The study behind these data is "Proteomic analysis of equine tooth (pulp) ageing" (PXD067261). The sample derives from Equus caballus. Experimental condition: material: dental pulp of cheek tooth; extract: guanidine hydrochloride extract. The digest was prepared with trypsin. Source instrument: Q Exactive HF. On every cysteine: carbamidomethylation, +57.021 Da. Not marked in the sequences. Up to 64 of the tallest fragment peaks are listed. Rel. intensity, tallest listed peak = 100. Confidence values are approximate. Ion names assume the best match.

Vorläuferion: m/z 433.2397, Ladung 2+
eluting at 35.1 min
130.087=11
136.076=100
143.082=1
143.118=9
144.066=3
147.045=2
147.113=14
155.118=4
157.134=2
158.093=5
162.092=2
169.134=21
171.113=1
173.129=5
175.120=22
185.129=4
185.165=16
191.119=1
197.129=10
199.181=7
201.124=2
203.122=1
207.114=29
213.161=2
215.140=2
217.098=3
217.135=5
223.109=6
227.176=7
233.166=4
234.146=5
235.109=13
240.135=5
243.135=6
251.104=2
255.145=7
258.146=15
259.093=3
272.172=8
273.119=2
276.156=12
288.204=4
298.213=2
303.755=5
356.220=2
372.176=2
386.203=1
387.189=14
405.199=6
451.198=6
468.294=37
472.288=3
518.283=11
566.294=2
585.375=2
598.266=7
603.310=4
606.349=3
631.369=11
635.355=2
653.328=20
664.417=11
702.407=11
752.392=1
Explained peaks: 130.087 [y1-NH3] | 136.076 [imm. Y] | 147.113 [y1] | 157.134 [AL-CO internal] | 185.129 [AL internal] | 199.181 [LL-CO internal] | 207.114 [a2] | 215.140 [LE-CO internal] | 217.098 [b2-H2O] | 227.176 [LL internal] | 235.109 [b2] | 243.135 [LE internal] | 258.146 [y2-H2O] | 259.093 [EE internal] | 276.156 [y2] | 298.213 [ALL internal] | 356.220 [LLE internal] | 372.176 [LEE internal] | 387.189 [y3-H2O] | 405.199 [y3] | 518.283 [y4] | 631.369 [y5] | 702.407 [y6]
Call: YALLEEK - 99%
Elemental formula: C40H64N8O13
Explained intensity: 52%
Bond coverage: 6 of 6
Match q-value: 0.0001
Protein: LDL receptor related protein associated protein 1 (LRPAP1, F7C9H8)
Protein positions: 329-335
Neutral mass: 864.465 Da
Stretches of unproven order: none